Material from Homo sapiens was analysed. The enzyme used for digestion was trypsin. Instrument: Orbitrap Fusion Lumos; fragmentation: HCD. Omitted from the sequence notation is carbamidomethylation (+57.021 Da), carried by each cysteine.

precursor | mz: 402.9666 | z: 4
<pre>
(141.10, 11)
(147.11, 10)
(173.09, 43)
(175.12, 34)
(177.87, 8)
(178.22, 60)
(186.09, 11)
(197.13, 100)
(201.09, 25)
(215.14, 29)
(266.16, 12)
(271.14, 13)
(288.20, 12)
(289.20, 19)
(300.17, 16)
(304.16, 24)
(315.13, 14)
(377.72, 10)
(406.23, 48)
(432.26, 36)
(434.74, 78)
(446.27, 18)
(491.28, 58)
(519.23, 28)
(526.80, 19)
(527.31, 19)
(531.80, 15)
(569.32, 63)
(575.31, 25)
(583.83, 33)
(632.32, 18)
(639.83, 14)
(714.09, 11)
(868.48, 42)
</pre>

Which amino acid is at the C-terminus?
It is arginine (R).

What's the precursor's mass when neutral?
1607.837 Da = 4 × (m/z − 1.00728).

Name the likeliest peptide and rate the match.
EIAENALGK[+114.0429]HKER (high)

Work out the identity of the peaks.
173.09  internal-AE-CO
175.12  y1
186.09  internal-NA
201.09  internal-AE
215.14  a2
300.17  internal-GK[+114.0429]
304.16  y2
315.13  internal-AEN
406.23  y5(2+)
432.26  y3
434.74  y6(2+)
491.28  y7(2+)
526.80  y8(2+)
569.32  y4
575.31  y9-NH3(2+)
583.83  y9(2+)
639.83  y10-NH3(2+)
868.48  y6